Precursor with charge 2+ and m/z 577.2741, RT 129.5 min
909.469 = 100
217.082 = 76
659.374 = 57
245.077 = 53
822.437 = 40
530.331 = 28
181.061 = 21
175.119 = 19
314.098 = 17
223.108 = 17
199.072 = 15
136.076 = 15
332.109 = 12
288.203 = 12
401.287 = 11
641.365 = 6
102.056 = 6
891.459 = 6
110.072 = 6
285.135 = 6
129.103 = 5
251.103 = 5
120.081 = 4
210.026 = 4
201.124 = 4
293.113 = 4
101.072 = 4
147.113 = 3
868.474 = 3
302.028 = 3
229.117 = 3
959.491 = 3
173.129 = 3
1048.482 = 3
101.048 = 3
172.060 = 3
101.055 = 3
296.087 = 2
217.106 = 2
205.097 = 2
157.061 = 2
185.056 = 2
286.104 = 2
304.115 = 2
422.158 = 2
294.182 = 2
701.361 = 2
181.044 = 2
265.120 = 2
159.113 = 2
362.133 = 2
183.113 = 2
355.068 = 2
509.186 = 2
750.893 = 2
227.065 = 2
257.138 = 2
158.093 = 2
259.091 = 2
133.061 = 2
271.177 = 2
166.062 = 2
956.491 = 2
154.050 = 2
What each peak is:
mz,ion
175.119,y1 +R
288.203,y2 +L
401.287,y3 +L
530.331,y4 +E
659.374,y5 +E
822.437,y6 +Y
909.469,y7 +S
245.077,b2 +DE
332.109,b3 +S
158.093,y1-NH3
271.177,y2-NH3
641.365,y5-H2O
891.459,y7-H2O
227.065,b2-H2O
314.098,b3-H2O
217.082,a2
304.115,a3
223.108,internal-SY-CO
251.103,internal-SY
259.091,internal-EE
265.120,internal-YE-CO
293.113,internal-YE
422.158,internal-YEE
509.186,internal-ESYE
102.056,imm. E
136.076,imm. Y
Ranking: {"DESYEELLR": "very strong, 99%"}
Mods: none; Calculated mass: 1152.5299 Da; Error: +3.3 ppm; Protein match: Titin (TTN, Q8WZ42); Protein positions: 2024-2032; Protein's organism: Homo sapiens; Order not shown by the fragments: D1-E2

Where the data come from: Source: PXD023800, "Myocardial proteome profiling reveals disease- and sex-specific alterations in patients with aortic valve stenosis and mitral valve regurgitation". Sample origin: Homo sapiens. Sample details: run type: pooled QC; method: Q Exactive HF-X, label-free data-dependent acquisition, unfractionated. The digestion used trypsin. Fragmented using HCD.